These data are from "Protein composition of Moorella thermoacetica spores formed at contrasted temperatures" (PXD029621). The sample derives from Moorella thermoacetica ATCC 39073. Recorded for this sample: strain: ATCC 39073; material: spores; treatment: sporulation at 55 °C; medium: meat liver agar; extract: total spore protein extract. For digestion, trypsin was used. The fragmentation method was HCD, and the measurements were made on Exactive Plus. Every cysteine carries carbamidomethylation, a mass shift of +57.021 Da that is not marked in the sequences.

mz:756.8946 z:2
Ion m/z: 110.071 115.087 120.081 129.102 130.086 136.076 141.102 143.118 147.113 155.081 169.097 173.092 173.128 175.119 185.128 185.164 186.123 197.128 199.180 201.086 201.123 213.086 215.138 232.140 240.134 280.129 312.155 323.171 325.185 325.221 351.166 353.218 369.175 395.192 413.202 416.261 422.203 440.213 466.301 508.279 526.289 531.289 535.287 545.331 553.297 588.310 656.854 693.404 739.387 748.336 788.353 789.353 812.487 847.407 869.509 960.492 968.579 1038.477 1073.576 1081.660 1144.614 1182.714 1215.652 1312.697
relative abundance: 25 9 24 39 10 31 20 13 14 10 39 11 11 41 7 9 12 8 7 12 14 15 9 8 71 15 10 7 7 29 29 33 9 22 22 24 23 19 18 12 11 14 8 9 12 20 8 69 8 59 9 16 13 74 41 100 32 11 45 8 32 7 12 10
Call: EAPAAILVCGDLQR, probability 0.99
Modified residues: only the fixed ones
Molecular formula: C64H109N19O21S
Calculated mass: 1511.7766 Da
Error: -1.3 ppm
Precursor neutral mass: 1511.775 Da
Fragment annotation:
141.102  AP-CO internal
169.097  AP internal
173.092  a2
175.119  y1
185.128  AI internal
201.086  b2
240.134  APA internal
280.129  b3-H2O
351.166  b4-H2O
353.218  PAAI internal
369.175  b4
416.261  y3
422.203  b5-H2O
440.213  b5
466.301  PAAIL internal
531.289  y4
535.287  b6-H2O
553.297  b6
588.310  y5
656.854  y12²⁺
748.336  y6
847.407  y7
960.492  y8
1073.576  y9
1144.614  y10
1215.652  y11
1312.697  y12